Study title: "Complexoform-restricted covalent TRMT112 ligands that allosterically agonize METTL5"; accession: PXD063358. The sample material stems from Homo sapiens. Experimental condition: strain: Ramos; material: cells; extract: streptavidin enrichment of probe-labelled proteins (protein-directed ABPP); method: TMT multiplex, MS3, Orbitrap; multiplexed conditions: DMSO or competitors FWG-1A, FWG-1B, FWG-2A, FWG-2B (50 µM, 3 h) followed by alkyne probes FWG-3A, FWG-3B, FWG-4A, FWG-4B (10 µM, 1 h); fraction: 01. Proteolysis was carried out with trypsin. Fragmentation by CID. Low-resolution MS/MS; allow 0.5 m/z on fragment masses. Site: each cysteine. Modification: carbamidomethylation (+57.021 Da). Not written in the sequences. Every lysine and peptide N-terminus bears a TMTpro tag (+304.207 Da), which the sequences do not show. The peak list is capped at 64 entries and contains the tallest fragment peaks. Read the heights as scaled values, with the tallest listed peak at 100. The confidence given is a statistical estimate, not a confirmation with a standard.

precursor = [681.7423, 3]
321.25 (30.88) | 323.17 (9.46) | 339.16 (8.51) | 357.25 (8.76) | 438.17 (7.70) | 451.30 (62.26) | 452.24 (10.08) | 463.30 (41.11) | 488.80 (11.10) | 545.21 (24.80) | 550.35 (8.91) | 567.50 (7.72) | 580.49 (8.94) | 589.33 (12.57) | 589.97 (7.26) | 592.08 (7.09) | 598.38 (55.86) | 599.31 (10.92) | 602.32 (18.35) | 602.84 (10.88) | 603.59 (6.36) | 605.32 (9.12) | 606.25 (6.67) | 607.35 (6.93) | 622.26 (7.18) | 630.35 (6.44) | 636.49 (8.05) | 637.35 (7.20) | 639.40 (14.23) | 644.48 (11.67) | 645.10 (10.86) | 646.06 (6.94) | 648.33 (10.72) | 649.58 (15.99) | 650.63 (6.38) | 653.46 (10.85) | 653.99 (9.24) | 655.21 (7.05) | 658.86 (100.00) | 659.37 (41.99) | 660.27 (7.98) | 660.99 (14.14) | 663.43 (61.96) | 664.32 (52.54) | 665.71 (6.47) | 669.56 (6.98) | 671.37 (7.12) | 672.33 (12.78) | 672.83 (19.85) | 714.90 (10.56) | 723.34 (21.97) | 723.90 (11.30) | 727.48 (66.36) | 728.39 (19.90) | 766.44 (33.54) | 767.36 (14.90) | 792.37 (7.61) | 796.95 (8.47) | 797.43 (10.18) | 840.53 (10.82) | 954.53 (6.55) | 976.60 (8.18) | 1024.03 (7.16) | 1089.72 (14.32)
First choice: SNFLPLLNIEFK [99%]
Calculated monoisotopic mass: 2042.2061 Da
Share of listed intensity explained: 48%
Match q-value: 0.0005
Measured neutral mass: 2042.205 Da
Residues the ladder does not order: S1-F3, P5-L6
Fragment matches:
321.25 (30.88) n/a | 323.17 (9.46) n/a | 339.16 (8.51) n/a | 357.25 (8.76) n/a | 438.17 (7.70) n/a | 451.30 (62.26) y1 | 452.24 (10.08) y1 M+1 | 463.30 (41.11) n/a | 488.80 (11.10) b6²⁺ | 545.21 (24.80) b7²⁺ | 550.35 (8.91) n/a | 567.50 (7.72) n/a | 580.49 (8.94) n/a | 589.33 (12.57) n/a | 589.97 (7.26) n/a | 592.08 (7.09) n/a | 598.38 (55.86) y2 | 599.31 (10.92) y2 M+1 | 602.32 (18.35) b8²⁺ | 602.84 (10.88) n/a | 603.59 (6.36) n/a | 605.32 (9.12) n/a | 606.25 (6.67) n/a | 607.35 (6.93) n/a | 622.26 (7.18) n/a | 630.35 (6.44) y8-H2O²⁺ | 636.49 (8.05) n/a | 637.35 (7.20) n/a | 639.40 (14.23) y8²⁺ | 644.48 (11.67) n/a | 645.10 (10.86) n/a | 646.06 (6.94) n/a | 648.33 (10.72) n/a | 649.58 (15.99) n/a | 650.63 (6.38) n/a | 653.46 (10.85) b3 | 653.99 (9.24) n/a | 655.21 (7.05) n/a | 658.86 (100.00) b9²⁺ | 659.37 (41.99) n/a | 660.27 (7.98) n/a | 660.99 (14.14) n/a | 663.43 (61.96) n/a | 664.32 (52.54) n/a | 665.71 (6.47) n/a | 669.56 (6.98) n/a | 671.37 (7.12) n/a | 672.33 (12.78) n/a | 672.83 (19.85) n/a | 714.90 (10.56) n/a | 723.34 (21.97) b10²⁺ | 723.90 (11.30) n/a | 727.48 (66.36) y3 | 728.39 (19.90) y3 M+1 | 766.44 (33.54) b4 | 767.36 (14.90) b4 M+1 | 792.37 (7.61) n/a | 796.95 (8.47) n/a | 797.43 (10.18) b11²⁺ | 840.53 (10.82) y4 | 954.53 (6.55) y5 | 976.60 (8.18) b6 | 1024.03 (7.16) n/a | 1089.72 (14.32) b7